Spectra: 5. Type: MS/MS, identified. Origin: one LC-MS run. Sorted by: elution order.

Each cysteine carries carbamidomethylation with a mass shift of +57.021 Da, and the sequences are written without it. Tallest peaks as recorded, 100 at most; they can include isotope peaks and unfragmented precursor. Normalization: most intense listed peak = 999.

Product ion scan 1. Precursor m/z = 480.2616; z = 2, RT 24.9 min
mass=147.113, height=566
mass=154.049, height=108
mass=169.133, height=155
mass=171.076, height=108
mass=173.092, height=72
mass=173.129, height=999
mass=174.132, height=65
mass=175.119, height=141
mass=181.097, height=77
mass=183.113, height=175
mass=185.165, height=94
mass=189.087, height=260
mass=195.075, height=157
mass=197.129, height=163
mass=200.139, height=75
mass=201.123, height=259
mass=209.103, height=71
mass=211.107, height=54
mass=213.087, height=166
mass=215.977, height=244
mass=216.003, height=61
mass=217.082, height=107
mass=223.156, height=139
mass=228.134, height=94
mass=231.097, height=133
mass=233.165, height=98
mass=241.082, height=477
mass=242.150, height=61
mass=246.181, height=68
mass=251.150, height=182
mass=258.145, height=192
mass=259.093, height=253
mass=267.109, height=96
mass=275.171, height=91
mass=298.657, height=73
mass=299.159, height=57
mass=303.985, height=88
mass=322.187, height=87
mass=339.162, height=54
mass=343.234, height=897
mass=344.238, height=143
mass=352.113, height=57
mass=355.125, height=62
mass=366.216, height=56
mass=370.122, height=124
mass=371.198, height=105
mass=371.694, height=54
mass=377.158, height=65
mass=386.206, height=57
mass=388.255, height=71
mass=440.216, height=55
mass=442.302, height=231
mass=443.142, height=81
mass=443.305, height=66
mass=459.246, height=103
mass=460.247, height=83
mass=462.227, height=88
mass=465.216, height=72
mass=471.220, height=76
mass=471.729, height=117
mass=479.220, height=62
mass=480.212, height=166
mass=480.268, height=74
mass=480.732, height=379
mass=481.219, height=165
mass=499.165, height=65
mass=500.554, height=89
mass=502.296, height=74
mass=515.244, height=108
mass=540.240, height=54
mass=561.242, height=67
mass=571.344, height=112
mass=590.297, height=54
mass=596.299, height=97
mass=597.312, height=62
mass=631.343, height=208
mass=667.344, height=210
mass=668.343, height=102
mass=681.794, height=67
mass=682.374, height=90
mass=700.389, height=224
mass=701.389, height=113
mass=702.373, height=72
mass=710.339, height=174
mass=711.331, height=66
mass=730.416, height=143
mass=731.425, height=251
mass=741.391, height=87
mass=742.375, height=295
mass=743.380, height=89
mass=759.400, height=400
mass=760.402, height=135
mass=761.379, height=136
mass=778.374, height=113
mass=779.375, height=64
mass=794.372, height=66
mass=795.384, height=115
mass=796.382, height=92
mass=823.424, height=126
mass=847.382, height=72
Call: SLQENLQK, secure, 99%
Mods: none
Cleavages seen: 6 of 7
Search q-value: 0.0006
Matched peaks: a(2) 173.13 | y(1) 147.11 | y(6) 759.40 | y(6)-NH3 742.38 | b(2) 201.12 | b(6)-H2O 667.34 | y(5) 631.34 | y(2)-NH3 258.15 | b(2)-H2O 183.11 | y(6) isotope 760.40 | y(6)-H2O^2 371.20 | b(6)-H2O isotope 668.34 | y(2) 275.17 | y(6)-NH3 isotope 743.38 | y(6)-H2O 741.39 | y(4) 502.30 | y(3) 388.26 | a(2) isotope 174.13 | b(4)-H2O 440.22 | y(6)-NH3^2 371.69
Looks chimeric with: EEEEVPVK, 2+, precursor 479.74. Ions: y(2) 246.18 | b(2) 259.09 | y(3) 343.23 | y(4) 442.30 | y(5) 571.34 | y(6) 700.39

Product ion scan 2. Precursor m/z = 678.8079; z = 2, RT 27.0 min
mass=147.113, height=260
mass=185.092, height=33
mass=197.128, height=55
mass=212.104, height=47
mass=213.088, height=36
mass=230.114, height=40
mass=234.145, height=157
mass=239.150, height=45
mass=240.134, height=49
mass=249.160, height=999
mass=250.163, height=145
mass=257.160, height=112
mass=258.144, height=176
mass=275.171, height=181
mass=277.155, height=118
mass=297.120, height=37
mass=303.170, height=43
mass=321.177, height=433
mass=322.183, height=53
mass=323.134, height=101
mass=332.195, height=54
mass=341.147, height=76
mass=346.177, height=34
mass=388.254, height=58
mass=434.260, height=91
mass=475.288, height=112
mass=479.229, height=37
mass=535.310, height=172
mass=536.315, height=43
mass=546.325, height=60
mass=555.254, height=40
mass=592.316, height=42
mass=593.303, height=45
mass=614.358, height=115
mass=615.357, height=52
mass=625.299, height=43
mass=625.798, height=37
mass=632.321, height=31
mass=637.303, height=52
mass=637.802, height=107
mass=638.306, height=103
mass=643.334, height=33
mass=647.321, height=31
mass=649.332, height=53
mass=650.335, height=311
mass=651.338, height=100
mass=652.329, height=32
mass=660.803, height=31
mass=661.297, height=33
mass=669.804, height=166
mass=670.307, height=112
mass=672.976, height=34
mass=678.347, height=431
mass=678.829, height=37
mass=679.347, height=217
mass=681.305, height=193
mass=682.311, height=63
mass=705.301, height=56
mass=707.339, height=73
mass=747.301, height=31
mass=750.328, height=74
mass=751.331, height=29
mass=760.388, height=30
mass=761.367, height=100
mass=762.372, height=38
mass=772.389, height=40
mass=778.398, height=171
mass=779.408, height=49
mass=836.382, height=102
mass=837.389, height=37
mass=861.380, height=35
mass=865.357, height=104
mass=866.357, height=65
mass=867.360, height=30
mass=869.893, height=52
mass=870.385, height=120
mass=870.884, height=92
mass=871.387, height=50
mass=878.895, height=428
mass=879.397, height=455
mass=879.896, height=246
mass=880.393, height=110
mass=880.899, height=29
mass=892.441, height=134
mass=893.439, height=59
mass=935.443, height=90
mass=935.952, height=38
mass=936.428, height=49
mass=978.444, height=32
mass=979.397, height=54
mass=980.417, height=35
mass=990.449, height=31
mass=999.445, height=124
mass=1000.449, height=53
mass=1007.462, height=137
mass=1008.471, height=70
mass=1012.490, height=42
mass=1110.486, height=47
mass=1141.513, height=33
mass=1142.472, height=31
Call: QTQYEDLM[Oxidation]GQK, secure, 99%
Mods: oxidation on M8
Cleavages seen: 9 of 10
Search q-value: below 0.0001
Matched peaks: y(1) 147.11 | y(2) 275.17 | y(2)-NH3 258.14 | precursor-H2O^2 669.80 | y(8) 999.45 | y(2)-H2O 257.16 | precursor-H2O^2 isotope 670.31 | y(7) 836.38 | y(8)-CH4SO 935.44 | b(3)-NH3 341.15 | y(6) 707.34 | y(3) 332.20 | y(8) isotope 1000.45 | y(9)-NH3 1110.49 | b(2)-H2O 212.10 | y(5) 592.32 | b(2) 230.11 | y(9)-H2O^2 555.25 | y(7)-CH4SO 772.39 | y(7) isotope 837.39 | y(4) 479.23 | b(2)-NH3 213.09 | b(6)-H2O 747.30

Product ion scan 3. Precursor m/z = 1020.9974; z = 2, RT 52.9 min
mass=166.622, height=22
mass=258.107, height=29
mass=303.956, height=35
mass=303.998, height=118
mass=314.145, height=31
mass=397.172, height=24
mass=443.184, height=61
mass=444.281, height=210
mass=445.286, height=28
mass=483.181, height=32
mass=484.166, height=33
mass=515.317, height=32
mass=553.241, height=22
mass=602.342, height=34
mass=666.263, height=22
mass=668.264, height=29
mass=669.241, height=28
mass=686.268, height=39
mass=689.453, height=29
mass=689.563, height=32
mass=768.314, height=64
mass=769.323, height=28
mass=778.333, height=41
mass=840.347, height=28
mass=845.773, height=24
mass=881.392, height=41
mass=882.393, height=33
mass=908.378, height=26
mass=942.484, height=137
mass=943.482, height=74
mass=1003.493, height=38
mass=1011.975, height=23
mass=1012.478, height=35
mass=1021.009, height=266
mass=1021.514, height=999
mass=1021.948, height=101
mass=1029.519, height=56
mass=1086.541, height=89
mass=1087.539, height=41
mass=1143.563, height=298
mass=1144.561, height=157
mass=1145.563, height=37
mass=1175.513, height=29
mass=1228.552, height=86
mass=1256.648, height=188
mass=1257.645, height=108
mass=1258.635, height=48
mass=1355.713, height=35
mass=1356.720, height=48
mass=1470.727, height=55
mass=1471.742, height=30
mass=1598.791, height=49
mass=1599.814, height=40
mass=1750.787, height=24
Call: ANQEGADVLGGSPQDSAPSLK, secure, 99%
Mods: none
Cleavages seen: 12 of 20
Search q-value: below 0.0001
Matched peaks: y(12) 1143.56 | y(4) 444.28 | y(13) 1256.65 | y(12) isotope 1144.56 | y(9) 942.48 | y(13) isotope 1257.65 | y(11) 1086.54 | y(9) isotope 943.48 | b(8)-NH3 768.31 | b(4) 443.18 | y(10) 1029.52 | y(15) 1470.73 | y(17) 1598.79 | y(14) isotope 1356.72 | y(11) isotope 1087.54 | b(9)-NH3 881.39 | b(7) 686.27 | y(12) 2nd isotope 1145.56 | y(14) 1355.71 | b(11) 1012.48 | y(6) 602.34 | b(9)-NH3 isotope 882.39 | b(5)-NH3 483.18 | y(5) 515.32 | b(3) 314.15 | y(15) isotope 1471.74 | int QE 258.11 | b(7)-H2O 668.26 | b(7)-NH3 669.24 | b(8)-NH3 isotope 769.32 | y(4) isotope 445.29 | precursor-H2O^2 1011.98 | b(6)-H2O 553.24

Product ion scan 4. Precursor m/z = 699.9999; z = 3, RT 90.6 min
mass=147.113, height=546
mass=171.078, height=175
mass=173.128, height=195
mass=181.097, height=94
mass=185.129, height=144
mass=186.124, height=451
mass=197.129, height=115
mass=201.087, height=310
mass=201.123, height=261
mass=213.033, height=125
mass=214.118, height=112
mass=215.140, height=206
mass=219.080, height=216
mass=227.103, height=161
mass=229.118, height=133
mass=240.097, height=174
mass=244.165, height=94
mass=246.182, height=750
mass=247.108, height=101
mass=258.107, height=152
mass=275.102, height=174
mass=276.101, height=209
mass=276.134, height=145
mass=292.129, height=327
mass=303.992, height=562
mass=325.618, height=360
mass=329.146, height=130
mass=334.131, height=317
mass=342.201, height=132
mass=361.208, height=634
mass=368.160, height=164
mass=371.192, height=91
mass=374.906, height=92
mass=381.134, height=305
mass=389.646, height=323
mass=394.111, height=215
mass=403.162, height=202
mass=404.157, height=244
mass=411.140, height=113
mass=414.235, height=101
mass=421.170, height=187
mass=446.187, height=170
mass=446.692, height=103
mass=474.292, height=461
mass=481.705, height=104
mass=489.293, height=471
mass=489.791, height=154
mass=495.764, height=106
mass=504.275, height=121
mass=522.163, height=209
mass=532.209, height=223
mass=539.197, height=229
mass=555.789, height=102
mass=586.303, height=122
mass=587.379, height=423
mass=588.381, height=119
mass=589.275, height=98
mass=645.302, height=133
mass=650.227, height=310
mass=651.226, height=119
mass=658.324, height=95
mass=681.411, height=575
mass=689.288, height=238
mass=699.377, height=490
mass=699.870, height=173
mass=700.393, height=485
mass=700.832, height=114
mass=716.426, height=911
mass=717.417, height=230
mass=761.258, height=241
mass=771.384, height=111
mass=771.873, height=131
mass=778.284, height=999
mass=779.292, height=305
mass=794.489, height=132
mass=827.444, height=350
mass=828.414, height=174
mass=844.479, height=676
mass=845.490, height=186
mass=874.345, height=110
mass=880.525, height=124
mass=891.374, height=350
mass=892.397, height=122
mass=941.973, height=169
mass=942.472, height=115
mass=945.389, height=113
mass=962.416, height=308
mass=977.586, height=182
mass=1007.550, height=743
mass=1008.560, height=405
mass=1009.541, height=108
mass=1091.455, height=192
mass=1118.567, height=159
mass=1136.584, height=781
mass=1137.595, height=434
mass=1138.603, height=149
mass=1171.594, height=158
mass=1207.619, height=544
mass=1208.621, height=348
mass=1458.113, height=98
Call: DMM[Oxidation]QQQLAEYQELLDVK, probable, 90% or DM[Oxidation]MQQQLAEYQELLDVK, outside chance, 10%
Positional isomers that this scan does not fully resolve.
Mods: oxidation on M3
Cleavages seen: 14 of 16
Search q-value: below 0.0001
Matched peaks for the leading candidate: b(6) 778.28 | y(6) 716.43 | y(9) 1136.58 | y(2) 246.18 | y(8) 1007.55 | y(7) 844.48 | y(3) 361.21 | y(1) 147.11 | y(10) 1207.62 | y(4) 474.29 | y(9) isotope 1137.60 | y(5) 587.38 | y(8) isotope 1008.56 | b(7) 891.37 | y(7)-NH3 827.44 | y(10) isotope 1208.62 | int YQ 292.13 | int AE 201.09 | b(5) 650.23 | b(8) 962.42 | b(6) isotope 779.29 | int LD-CO 201.12 | int M[Oxidation]QQ 404.16 | b(6)-NH3 761.26 | a(2) 219.08 | b(3) 394.11 | int M[Oxidation]Q 276.10 | b(4) 522.16 | int EYQ-H2O 403.16 | b(9) 1091.46 | int EYQ 421.17 | int QE-H2O 240.10 | y(9)-H2O 1118.57 | int QE 258.11 | y(9) 2nd isotope 1138.60 | int LA 185.13 | int LD 229.12 | int LLD 342.20 | y(8)^2 504.28 | y(5) isotope 588.38 | b(5) isotope 651.23 | b(8)-NH3 945.39 | b(7)-NH3 874.35 | y(8)-NH3^2 495.76 | y(7)-NH3^2 414.24 | int QEL 371.19

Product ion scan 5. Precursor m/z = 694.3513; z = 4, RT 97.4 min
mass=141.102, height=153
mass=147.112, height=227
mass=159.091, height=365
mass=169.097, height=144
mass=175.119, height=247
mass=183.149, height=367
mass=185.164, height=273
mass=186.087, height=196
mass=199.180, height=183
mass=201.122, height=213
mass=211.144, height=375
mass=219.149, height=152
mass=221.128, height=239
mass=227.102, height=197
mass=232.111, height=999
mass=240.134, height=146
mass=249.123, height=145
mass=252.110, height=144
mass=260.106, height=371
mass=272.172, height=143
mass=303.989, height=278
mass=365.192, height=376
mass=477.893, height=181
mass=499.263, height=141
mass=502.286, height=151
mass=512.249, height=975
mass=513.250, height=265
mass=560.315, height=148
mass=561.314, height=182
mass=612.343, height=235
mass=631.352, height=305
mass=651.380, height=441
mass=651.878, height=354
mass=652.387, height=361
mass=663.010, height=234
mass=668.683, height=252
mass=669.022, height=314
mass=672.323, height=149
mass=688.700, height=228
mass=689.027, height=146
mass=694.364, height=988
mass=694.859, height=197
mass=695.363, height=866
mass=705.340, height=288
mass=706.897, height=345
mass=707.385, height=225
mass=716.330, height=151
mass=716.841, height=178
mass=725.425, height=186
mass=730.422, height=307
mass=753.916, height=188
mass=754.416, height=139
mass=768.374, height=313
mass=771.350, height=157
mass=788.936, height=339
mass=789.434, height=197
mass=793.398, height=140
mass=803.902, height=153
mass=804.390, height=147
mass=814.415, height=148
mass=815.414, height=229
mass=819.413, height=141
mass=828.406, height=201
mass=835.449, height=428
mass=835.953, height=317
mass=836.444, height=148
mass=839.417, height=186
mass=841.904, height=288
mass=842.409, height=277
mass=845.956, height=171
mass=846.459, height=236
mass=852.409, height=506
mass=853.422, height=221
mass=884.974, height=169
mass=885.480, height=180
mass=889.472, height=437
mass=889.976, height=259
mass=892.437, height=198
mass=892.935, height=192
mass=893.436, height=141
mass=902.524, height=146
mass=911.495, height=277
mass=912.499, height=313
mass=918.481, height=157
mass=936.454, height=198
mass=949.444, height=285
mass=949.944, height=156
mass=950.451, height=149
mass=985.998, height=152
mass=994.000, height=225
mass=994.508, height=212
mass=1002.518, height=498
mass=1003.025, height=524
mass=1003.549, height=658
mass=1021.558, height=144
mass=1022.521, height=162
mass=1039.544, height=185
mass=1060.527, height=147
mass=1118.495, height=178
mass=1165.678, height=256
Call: CVPLWDPESNFQGLQTHLLQHVR, probable, 90%
Mods: only the fixed ones
Cleavages seen: 9 of 22
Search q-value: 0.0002
Matched peaks: a(2) 232.11 | int PLWD 512.25 | y(17)^2 isotope 1003.03 | y(17)^2 1002.52 | y(11)^2 651.38 | y(15)^2 889.47 | int QHV 365.19 | b(2) 260.11 | imm(W) 159.09 | y(11)^2 isotope 651.88 | y(12)-NH3^2 706.90 | y(13)^2 788.94 | y(17)^3 isotope 669.02 | int PLWD isotope 513.25 | y(15)^2 isotope 889.98 | y(17)^3 668.68 | y(1) 175.12 | y(14)^2 isotope 846.46 | y(17)-NH3^2 994.00 | y(17)-NH3^2 isotope 994.51 | y(13)^2 isotope 789.43 | y(14)^2 845.96 | b(6) 771.35 | y(8)^2 502.29 | y(7) 902.52

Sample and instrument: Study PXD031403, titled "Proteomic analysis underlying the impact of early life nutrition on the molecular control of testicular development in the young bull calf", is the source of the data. Sample source (organism): Bos taurus. Sample conditions: material: testes parenchyma. The enzyme used for digestion was trypsin. Instrument used: Q Exactive. Fragmentation used: HCD.